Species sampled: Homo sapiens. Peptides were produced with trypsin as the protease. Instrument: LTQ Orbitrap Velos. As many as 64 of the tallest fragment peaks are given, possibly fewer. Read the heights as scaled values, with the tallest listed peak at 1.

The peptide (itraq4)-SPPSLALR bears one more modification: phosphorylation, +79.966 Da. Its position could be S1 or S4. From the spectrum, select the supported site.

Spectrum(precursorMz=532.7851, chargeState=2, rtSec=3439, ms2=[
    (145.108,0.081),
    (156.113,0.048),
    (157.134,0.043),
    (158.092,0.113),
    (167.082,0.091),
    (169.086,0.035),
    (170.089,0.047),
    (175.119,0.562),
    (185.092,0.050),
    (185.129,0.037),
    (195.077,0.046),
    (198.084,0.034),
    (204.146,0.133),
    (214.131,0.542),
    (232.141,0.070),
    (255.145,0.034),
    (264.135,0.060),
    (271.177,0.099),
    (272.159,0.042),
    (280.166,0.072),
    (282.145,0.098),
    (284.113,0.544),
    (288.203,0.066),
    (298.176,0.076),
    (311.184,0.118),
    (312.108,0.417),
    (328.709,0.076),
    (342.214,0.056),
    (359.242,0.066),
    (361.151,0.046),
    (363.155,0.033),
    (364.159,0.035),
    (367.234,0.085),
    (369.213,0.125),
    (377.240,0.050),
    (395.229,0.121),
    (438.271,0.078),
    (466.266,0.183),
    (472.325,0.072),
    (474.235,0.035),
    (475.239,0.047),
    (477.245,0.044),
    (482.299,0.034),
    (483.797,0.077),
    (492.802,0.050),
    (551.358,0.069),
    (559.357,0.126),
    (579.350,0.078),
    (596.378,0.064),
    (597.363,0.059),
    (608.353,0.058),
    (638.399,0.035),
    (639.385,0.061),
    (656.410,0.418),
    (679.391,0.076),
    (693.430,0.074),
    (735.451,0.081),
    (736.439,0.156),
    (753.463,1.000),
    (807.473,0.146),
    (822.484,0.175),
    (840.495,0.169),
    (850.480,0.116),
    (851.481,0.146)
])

A modification at S1 accounts for b1 at 312.108, y6 at 656.410 and y7 at 753.463, whereas one at S4 does not. With the modification at S1, the peptide reads (itraq4)-S(ph)PPSLALR.

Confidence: confident
Fragment assignments:
m/z 175.119: y1
m/z 288.203: y2
m/z 359.242: y3
m/z 472.325: y4
m/z 559.357: y5
m/z 656.410: y6
m/z 328.709: y6(2+)
m/z 753.463: y7
m/z 312.108: b1
m/z 158.092: y1-NH3
m/z 271.177: y2-NH3
m/z 342.214: y3-NH3
m/z 638.399: y6-H2O
m/z 639.385: y6-NH3
m/z 735.451: y7-H2O
m/z 736.439: y7-NH3
m/z 311.184: b2-H3PO4
m/z 608.353: b5-H3PO4
m/z 679.391: b6-H3PO4
m/z 284.113: a1
m/z 483.797: precursor-H3PO4(2+)
m/z 157.134: internal-LA-CO
m/z 167.082: internal-PS-H2O
m/z 185.092: internal-PS
m/z 185.129: internal-LA
m/z 264.135: internal-PPS-H2O
m/z 272.159: internal-SLA
m/z 280.166: internal-PSL-H2O
m/z 282.145: internal-PPS
m/z 298.176: internal-PSL
m/z 369.213: internal-PSLA
m/z 395.229: internal-PPSL
m/z 466.266: internal-PPSLA
m/z 482.299: internal-PSLAL
m/z 579.350: internal-PPSLAL
m/z 145.108: intact tag